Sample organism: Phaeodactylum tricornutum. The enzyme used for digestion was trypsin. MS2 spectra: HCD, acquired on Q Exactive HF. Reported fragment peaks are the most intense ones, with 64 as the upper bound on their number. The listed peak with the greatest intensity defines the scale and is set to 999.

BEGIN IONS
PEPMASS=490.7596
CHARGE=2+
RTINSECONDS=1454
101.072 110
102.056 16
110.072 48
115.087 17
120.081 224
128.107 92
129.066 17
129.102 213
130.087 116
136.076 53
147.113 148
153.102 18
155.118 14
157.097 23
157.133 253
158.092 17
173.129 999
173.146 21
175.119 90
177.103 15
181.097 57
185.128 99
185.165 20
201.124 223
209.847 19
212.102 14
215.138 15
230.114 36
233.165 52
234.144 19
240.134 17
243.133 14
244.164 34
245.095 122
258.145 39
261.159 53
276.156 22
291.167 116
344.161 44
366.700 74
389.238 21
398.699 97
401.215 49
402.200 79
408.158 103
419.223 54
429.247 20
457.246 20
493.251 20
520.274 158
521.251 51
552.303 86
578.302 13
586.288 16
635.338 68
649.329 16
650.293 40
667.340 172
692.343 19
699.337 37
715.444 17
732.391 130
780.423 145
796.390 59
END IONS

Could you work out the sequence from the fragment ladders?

The precursor sits at m/z 490.7596 with charge 2+, so the neutral mass is 979.505 Da.

Reading the y ions from the C-terminus, with water plus a proton (19.018) as the start:
y1 147.113: +128.095 = K
y2 276.156: +129.043 = E
y3 389.238: +113.082 = L/I
y4 552.303: +163.065 = Y
y5 699.337: +147.034 = M(+15.99)
y6 796.390: +97.053 = P
Between the last y ion and the whole peptide (MH+): 184.12 = maybe A + L/I; order not shown

That gives {184.12}PM(+15.99)YLEK; these steps do not settle the rest. Mass does not tell L from I, so L stands for either.

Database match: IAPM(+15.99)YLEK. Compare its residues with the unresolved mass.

184.12 Da is IA, whose residues add up to 184.121.
The peptide's calculated mass is 979.505 Da.

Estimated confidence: 0.99
Fragment assignments: {"y1": 147.113, "y2": 276.156, "y3": 389.238, "y4": 552.303, "y5": 699.337, "y6": 796.390, "y6²⁺": 398.699, "b2": 185.128, "y1-H2O": 129.102, "y1-NH3": 130.087, "y2-H2O": 258.145, "y5-CH4SO": 635.338, "y6-CH4SO": 732.391, "y6-CH4SO²⁺": 366.700, "a2": 157.133, "internal PM(+15.99)Y": 408.158, "imm E": 102.056, "imm Y": 136.076}
Another precursor seems to contribute: TVIFTQGSK/2 at m/z 490.77, with b2 201.124, y2 234.144, y3 291.167, y4 419.223, y5 520.274, y6 667.340, y7 780.423